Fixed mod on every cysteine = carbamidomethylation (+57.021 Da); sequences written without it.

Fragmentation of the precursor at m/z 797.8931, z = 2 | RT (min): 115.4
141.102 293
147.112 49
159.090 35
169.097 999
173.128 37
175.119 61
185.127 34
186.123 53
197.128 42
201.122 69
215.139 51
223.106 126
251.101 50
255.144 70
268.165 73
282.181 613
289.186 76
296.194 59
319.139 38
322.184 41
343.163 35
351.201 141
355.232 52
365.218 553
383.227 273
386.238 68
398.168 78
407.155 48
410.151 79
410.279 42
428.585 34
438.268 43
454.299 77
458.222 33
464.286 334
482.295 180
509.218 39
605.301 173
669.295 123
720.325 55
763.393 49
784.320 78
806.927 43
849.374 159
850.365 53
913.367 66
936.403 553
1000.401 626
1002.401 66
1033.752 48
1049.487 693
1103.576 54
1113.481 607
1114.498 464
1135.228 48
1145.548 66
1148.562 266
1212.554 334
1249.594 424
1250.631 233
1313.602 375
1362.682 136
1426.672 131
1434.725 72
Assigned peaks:
169.10 b2
1049.49 y9-CH4SO
1000.40 y8
282.18 b3
1113.48 y9
365.22 b4-H2O
936.40 y8-CH4SO
1249.59 y11-CH4SO
1313.60 y11
464.29 b5-H2O
1212.55 y10
141.10 a2
383.23 b4
482.30 b5
605.30 y5-CH4SO
849.37 y7-CH4SO
1362.68 y12-CH4SO
1426.67 y12
669.30 y5
784.32 y6
454.30 a5
201.12 int. TV
913.37 y7
175.12 y1
720.33 y6-CH4SO
355.23 a4
215.14 int. LT
197.13 int. LT-H2O
322.18 y2
173.13 int. TV-CO
185.13 int. AL
Leading candidate: PALTVLSEDEM(+15.99)AFR, very strong
Theoretical neutral mass: 1593.7709 Da | Mass error: +0.5 ppm | Matched intensity: 75% | Bonds covered: 10 of 13 | Source protein: Short/branched chain specific acyl-CoA dehydrogenase, mitochondrial (Bd1973, Q6MLN4) | Position in protein: 9-22 | Protein's organism: Bdellovibrio bacteriovorus

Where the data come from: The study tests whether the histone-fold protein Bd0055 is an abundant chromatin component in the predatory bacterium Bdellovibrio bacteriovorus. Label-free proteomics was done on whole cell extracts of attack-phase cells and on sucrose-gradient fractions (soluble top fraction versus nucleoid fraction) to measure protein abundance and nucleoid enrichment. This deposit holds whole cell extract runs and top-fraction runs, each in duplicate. Sample conditions: organism: Bdellovibrio bacteriovorus; material: cells; extract: whole cell extract; method: Q Exactive, HCD, 120 min gradient. The enzyme used for digestion was trypsin. How were the ions fragmented? By HCD.